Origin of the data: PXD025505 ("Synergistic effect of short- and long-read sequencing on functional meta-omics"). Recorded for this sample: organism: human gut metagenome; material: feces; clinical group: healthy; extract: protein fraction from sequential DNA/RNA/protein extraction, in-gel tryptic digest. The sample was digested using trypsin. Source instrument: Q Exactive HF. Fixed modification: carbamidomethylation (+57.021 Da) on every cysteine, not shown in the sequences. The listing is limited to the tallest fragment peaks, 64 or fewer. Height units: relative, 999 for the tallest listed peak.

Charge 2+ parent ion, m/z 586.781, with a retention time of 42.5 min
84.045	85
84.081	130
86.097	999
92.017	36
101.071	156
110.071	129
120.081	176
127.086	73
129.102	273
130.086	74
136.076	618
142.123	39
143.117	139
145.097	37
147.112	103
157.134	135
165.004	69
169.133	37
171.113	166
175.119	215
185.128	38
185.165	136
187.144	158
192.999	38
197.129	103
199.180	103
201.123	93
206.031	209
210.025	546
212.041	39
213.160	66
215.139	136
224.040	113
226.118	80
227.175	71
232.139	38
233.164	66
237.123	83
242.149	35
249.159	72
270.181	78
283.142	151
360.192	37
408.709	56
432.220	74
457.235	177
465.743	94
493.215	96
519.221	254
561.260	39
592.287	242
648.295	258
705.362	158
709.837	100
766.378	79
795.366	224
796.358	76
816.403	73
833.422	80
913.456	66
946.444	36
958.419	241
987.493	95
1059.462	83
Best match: ITYFSEAEGR
Chance of being right: 0.99
Modified residues: none
Elemental formula: C52H77N13O18
Theoretical neutral mass: 1171.5510 Da
Cleavages seen: 8 of 9
Stretches of unproven order: A7-E8
Assigned peaks: 84.045 [E-H2O immonium], 86.097 [L/I immonium], 120.081 [F immonium], 136.076 [Y immonium], 175.119 [y1+], 187.144 [a2+], 197.129 [b2-H2O+], 215.139 [b2+], 232.139 [y2+], 360.192 [b3-H2O+], 432.220 [y4+], 561.260 [y5+], 648.295 [y6+], 795.366 [y7+], 958.419 [y8+], 1059.462 [y9+]